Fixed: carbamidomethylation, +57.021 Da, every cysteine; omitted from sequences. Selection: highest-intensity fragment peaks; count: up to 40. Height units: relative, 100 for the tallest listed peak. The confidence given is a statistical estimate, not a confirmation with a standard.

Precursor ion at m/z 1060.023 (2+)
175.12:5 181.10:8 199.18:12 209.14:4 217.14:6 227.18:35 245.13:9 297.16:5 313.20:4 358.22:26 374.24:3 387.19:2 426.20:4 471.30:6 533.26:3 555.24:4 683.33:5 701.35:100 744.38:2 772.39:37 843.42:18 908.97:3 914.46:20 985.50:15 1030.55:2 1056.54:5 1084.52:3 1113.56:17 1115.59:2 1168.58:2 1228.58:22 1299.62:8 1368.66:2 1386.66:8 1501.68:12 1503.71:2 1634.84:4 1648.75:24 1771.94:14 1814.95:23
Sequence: LIMIFDSADGAAAAAPAQEEK
Confidence: 99%
PTMs: none | Share of listed intensity explained: 83% | Cleavages seen: 15 of 20 | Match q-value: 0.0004 | Residues whose order the peaks leave open: P16-A17, Q18-K21
Annotated peaks: 199.18 is a2 | 217.14 is int IM-CO | 227.18 is b2 | 245.13 is int IM | 297.16 is int PAQ | 358.22 is b3 | 387.19 is y3-H2O | 426.20 is int PAQE | 471.30 is b4 | 533.26 is y4 | 555.24 is int PAQEE | 683.33 is y6-H2O | 701.35 is y6 | 772.39 is y7 | 843.42 is y8 | 914.46 is y9 | 985.50 is y10 | 1056.54 is y11 | 1113.56 is y12 | 1228.58 is y13 | 1299.62 is y14 | 1386.66 is y15 | 1501.68 is y16 | 1648.75 is y17

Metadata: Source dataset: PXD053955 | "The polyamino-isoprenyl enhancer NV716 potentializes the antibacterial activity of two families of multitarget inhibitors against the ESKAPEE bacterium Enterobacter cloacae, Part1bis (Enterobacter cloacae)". Source species: Enterobacter cloacae. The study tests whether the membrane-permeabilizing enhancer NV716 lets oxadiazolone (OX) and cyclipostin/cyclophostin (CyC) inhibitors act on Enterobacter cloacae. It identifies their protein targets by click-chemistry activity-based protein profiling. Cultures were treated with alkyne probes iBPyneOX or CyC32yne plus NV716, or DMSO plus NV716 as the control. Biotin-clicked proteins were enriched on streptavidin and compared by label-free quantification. Sample conditions: strain: ATCC 23355; material: cell lysate; extract: streptavidin enrichment of click-labelled proteins. Protein cleavage by trypsin. Note that the instrument was Q Exactive Plus. Processing: isotope clusters collapsed and converted to charge 1; other peaks left as measured.